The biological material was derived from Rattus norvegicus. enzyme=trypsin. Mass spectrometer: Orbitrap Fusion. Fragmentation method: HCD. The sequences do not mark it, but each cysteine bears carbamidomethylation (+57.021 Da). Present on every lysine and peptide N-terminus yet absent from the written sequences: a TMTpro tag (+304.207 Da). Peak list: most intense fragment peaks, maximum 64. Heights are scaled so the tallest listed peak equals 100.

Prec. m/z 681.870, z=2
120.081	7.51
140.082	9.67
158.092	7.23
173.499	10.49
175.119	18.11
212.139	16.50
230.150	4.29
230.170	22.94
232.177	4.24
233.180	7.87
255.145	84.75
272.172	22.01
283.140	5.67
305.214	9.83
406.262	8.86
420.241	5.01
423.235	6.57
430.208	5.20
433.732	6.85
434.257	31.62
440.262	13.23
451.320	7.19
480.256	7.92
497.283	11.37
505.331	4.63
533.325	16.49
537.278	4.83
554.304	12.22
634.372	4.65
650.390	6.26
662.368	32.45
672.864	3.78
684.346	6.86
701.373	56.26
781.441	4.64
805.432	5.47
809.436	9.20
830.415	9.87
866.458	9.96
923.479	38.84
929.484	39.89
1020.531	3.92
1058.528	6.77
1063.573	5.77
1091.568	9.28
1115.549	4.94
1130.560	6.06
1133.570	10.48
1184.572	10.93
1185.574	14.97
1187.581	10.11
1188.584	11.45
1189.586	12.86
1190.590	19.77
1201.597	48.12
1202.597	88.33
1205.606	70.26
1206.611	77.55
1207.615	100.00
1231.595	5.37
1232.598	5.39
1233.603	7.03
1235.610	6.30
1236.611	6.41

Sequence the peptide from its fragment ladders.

The uncharged mass of the precursor at m/z 681.870 (2+) is 1361.725 Da.

For the y series, read from the C-terminus and start from water plus a proton (19.018):
y1 175.119: +156.101 = R
y2 272.172: +97.053 = P
y4 440.262: +168.090 = a gap (could be A + P, in either order)
y5 497.283: +57.021 = G
y6 554.304: +57.021 = G
y7 701.373: +147.069 = F
y8 830.415: +129.042 = E
y9 929.484: +99.069 = V
The last y ion falls 433.25 short of MH+, which corresponds to E with the terminal +304.21

For the b series, read from the N-terminus and start from a proton (1.007):
b1 434.257: +433.250 = E with the terminal +304.21
b2 533.325: +99.068 = V
b3 662.368: +129.043 = E
b4 809.436: +147.068 = F
b5 866.458: +57.022 = G
b6 923.479: +57.021 = G
b7 1020.531: +97.052 = P
b8 1091.568: +71.037 = A
From the last b ion up to MH+ less water: 253.15 = a gap (could be P + R, in either order)

Record: peptide EVEFGGPAPR, matched; mass 1361.726 Da, calculated.

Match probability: 99%
Peaks accounted for: 255.145: y2-NH3 | 701.373: y7 | 929.484: y9 | 923.479: b6 | 662.368: b3 | 434.257: b1 | 272.172: y2 | 175.119: y1 | 533.325: b2 | 440.262: y4 | 554.304: y6 | 497.283: y5 | 866.458: b5 | 830.415: y8 | 305.214: intact tag | 1091.568: b8 | 809.436: b4 | 406.262: a1 | 480.256: y5-NH3 | 120.081: imm. F | 158.092: y1-NH3 | 684.346: y7-NH3 | 423.235: y4-NH3 | 1063.573: a8 | 283.140: int. GGPA | 537.278: y6-NH3 | 634.372: a3 | 781.441: a4 | 505.331: a2 | 1020.531: b7 | 672.864: precursor-H2O 2+